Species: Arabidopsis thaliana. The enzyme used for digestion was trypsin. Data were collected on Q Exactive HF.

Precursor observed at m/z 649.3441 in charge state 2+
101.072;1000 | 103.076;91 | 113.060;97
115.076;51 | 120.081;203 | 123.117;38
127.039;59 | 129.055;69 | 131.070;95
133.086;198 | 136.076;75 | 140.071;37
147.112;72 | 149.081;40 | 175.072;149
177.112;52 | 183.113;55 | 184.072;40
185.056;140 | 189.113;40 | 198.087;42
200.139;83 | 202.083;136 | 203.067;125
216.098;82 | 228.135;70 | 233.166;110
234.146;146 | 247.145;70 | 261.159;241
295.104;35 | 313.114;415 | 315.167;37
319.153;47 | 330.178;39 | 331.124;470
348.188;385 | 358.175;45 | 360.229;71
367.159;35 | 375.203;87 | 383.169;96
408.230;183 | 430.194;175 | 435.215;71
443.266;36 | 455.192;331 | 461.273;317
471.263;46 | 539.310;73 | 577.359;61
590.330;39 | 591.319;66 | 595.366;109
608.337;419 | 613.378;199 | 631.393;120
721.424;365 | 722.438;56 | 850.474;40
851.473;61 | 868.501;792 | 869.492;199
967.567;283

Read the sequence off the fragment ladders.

The neutral mass of the precursor (m/z 649.3441, 2+) is 1296.674 Da.

y ions: C-terminus first, starting mass water plus a proton (19.018):
y1 147.112: +128.094 = K
y2 234.146: +87.034 = S
y3 348.188: +114.042 = N
y4 461.273: +113.085 = L/I
y5 608.337: +147.064 = F
y6 721.424: +113.087 = L/I
y7 868.501: +147.077 = F
y8 967.567: +99.066 = V
Intact peptide (MH+) less the final y ion: 330.11 = residues not identified by this step

b series read N-terminus first; origin at a proton (1.007):
b2 203.067: +202.060 = maybe A + M, or C + V, or D + S; order not shown
b3 331.124: +128.057 = Q
b4 430.194: +99.070 = V

Putting the steps together: [202.060]QVFLFLNSK. This is not a full sequence. Leu and Ile weigh the same, so both are written L.

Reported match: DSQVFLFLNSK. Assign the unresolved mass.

Gap 202.060 -> DS (202.059)
The peptide's calculated mass is 1296.671 Da.

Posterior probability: 99%
Assigned peaks:
| m/z | ion |
|---|---|
| 147.112 | y1+ |
| 234.146 | y2+ |
| 348.188 | y3+ |
| 461.273 | y4+ |
| 608.337 | y5+ |
| 721.424 | y6+ |
| 868.501 | y7+ |
| 967.567 | y8+ |
| 203.067 | b2+ |
| 331.124 | b3+ |
| 430.194 | b4+ |
| 330.178 | y3-H2O+ |
| 443.266 | y4-H2O+ |
| 590.330 | y5-H2O+ |
| 591.319 | y5-NH3+ |
| 850.474 | y7-H2O+ |
| 851.473 | y7-NH3+ |
| 539.310 | y9-H2O++ |
| 185.056 | b2-H2O+ |
| 313.114 | b3-H2O+ |
| 175.072 | a2+ |
| 184.072 | internal NS-H2O |
| 198.087 | internal SQ-H2O |
| 200.139 | internal QV-CO |
| 202.083 | internal NS |
| 216.098 | internal SQ |
| 228.135 | internal QV |
| 233.166 | internal FL-CO |
| 247.145 | internal VF |
| 261.159 | internal FL |
| 315.167 | internal SQV |
| 360.229 | internal VFL |
| 375.203 | internal QVF |
| 408.230 | internal FLF |
| 101.072 | immonium Q |
| 120.081 | immonium F |